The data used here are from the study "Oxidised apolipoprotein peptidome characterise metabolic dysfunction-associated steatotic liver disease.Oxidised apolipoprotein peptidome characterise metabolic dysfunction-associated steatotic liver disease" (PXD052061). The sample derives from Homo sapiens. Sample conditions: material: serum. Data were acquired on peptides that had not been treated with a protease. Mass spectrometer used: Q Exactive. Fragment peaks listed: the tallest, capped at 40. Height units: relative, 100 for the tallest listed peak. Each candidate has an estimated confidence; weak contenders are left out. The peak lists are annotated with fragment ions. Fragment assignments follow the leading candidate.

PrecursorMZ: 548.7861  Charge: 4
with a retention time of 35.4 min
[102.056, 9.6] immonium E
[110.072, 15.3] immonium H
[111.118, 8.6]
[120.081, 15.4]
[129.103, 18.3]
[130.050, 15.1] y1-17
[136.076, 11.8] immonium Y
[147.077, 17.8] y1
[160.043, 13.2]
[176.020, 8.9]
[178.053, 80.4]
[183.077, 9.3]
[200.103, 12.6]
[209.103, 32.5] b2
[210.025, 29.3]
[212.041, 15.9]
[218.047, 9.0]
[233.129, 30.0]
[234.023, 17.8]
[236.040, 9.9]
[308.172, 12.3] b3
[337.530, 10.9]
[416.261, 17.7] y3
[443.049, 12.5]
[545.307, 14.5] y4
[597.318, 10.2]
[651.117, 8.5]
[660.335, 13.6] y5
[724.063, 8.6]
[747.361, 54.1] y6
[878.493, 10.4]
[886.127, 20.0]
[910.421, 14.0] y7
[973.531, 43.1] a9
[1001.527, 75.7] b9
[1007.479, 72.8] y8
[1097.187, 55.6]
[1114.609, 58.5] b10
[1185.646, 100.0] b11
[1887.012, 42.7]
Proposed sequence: AHVDALRTHLAPYSDELRQ
Conf.: 99%
Modifications: none
Precursor error: +0.9 ppm
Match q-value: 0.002